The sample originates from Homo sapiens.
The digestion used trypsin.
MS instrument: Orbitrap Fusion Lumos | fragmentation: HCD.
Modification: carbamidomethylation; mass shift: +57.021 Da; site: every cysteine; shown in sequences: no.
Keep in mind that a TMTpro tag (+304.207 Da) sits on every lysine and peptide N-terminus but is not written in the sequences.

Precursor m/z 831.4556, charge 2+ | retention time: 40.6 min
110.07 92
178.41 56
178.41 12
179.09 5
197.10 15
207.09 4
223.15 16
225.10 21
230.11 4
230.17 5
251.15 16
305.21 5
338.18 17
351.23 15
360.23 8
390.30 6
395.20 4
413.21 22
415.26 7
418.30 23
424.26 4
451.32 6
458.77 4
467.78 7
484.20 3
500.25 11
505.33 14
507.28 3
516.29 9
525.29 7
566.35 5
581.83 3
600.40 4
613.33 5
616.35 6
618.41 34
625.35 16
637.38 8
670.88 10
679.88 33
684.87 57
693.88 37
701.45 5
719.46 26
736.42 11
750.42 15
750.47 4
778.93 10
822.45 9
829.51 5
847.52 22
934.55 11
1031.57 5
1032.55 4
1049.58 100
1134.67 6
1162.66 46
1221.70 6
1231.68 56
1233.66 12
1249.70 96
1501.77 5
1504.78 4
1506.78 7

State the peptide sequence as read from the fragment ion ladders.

With a charge of 2+, the precursor at m/z 831.4556 amounts to 1660.897 Da as a neutral molecule.

y ions in order from the C-terminus, measured from water plus a proton (19.018):
y(n) 413.21: +394.19 = a gap, left open
y(n) 500.25: +87.04 = S
y(n) 613.33: +113.08 = L/I
Step from the last y ion to MH+: 1048.57 = a gap, left open

b series, N-terminal residue first, counted from a proton (1.007):
b1 418.30: +417.29 = L/I with the terminal +304.21
b2 505.33: +87.03 = S
b3 618.41: +113.08 = L/I
b4 719.46: +101.05 = T
b5 847.52: +128.06 = Q
b6 934.55: +87.03 = S
b7 1049.58: +115.03 = D
b8 1162.66: +113.08 = L/I
b9 1249.70: +87.04 = S
Interval from the last b ion to the full peptide (MH+ less H2O): 394.19 = a gap, left open

Putting the steps together: LSLTQSDLS{394.19}. This is not a full sequence. Each L may be isoleucine.

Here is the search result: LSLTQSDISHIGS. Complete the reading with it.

HIGS accounts for the 394.19 gap (calc. 394.196).
Calculated mass 1660.896 Da; observed 1660.897 Da.

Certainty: 99%
Ions assigned:
- 413.21: y4+
- 500.25: y5+
- 613.33: y6+
- 418.30: b1+
- 505.33: b2+
- 618.41: b3+
- 719.46: b4+
- 847.52: b5+
- 934.55: b6+
- 1049.58: b7+
- 1162.66: b8+
- 1249.70: b9+
- 693.88: b10++
- 750.42: b11++
- 778.93: b12++
- 395.20: y4-H2O+
- 600.40: b3-H2O+
- 701.45: b4-H2O+
- 829.51: b5-H2O+
- 1031.57: b7-H2O+
- 1032.55: b7-NH3+
- 1231.68: b9-H2O+
- 684.87: b10-H2O++
- 390.30: a1+
- 1134.67: a8+
- 1221.70: a9+
- 822.45: precursor-H2O++
- 197.10: int(SH-CO)
- 207.09: int(SH-H2O)
- 223.15: int(HI-CO)
- 225.10: int(SH)
- 230.11: int(TQ)
- 251.15: int(HI)
- 338.18: int(ISH)
- 110.07: imm H
- 305.21: tag ion